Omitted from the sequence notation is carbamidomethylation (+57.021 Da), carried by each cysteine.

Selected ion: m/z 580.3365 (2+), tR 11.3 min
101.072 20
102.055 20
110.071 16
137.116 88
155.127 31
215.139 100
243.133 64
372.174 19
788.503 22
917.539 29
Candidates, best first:
- LEELK(+8)QQQK(+8) - moderate
Observed mass: 1158.658 Da
Assigned peaks:
155.127: y1
917.539: y7
243.133: b2
372.174: b3
137.116: y1-H2O
215.139: a2
101.072: immonium Q
102.055: immonium E

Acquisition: The sample derives from Homo sapiens. The sample: strain: HEK293T; material: nuclear extract pull-down; extract: mononucleosome pull-down, in-gel digest; bait: H2AK119ub1 mononucleosome and unmodified H2A mononucleosome mixed. Digested with trypsin. Fragmentation was carried out by HCD, with Q Exactive as the instrument.